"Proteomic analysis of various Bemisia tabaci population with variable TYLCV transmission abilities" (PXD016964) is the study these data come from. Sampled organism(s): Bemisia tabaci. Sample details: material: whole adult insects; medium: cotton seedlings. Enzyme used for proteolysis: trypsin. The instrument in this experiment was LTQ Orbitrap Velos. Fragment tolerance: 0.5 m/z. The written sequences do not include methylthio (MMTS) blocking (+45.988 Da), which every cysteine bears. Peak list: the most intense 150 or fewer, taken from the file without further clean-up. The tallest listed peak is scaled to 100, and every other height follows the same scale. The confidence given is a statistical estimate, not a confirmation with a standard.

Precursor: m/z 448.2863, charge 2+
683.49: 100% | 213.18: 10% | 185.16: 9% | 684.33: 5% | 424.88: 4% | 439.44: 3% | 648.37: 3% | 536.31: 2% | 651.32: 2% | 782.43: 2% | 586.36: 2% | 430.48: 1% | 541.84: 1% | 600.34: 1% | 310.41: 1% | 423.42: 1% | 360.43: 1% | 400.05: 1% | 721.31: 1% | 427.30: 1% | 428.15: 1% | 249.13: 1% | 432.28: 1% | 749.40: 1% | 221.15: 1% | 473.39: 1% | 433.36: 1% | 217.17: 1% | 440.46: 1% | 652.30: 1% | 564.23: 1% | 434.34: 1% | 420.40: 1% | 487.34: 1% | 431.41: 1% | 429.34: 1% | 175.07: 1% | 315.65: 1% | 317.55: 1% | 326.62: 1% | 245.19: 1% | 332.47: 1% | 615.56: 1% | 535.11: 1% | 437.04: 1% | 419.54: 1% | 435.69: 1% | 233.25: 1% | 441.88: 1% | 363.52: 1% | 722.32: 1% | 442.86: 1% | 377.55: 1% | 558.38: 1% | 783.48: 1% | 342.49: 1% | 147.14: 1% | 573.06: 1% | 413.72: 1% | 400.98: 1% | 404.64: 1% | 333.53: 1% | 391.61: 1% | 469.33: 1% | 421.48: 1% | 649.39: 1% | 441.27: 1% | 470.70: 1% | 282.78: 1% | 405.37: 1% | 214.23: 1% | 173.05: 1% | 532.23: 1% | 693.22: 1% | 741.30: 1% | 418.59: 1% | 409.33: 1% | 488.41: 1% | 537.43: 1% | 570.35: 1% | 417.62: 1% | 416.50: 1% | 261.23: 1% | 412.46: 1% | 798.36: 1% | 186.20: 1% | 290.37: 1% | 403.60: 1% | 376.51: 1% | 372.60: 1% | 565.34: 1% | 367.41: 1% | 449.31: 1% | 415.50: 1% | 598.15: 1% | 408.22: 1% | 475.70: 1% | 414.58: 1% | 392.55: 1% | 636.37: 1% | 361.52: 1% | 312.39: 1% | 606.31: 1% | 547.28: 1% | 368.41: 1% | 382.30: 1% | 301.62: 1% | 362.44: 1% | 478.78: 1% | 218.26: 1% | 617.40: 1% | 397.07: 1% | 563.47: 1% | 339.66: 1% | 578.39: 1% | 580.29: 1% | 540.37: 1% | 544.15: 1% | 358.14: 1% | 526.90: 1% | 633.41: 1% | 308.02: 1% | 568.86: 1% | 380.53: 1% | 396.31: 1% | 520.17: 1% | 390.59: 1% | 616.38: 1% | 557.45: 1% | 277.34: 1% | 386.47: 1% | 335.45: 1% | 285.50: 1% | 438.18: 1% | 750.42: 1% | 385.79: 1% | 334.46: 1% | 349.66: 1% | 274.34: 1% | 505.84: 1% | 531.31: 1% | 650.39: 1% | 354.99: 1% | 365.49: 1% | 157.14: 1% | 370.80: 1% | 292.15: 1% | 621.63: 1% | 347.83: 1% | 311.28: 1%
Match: LVFILYK [99%]
Mods: none; Calculated monoisotopic mass: 894.5579 Da; Precursor mass error: +0.2 ppm; Intensity explained: 72%; Bonds covered: 2 of 6; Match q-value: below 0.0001; Protein match: Large ribosomal subunit protein mL38 (BEMITA_LOCUS10772, A0A9P0AGA6); Position in protein: 231-237; Taxon: Bemisia tabaci; Precursor neutral mass: 894.558 Da; Residues the ladder does not order: L1-V2, I4-K7
Marked peaks:
683.49: y5
213.18: b2
185.16: a2
684.33: y5 M+1
439.44: precursor-H2O 2+
536.31: y4
537.43: y4 M+1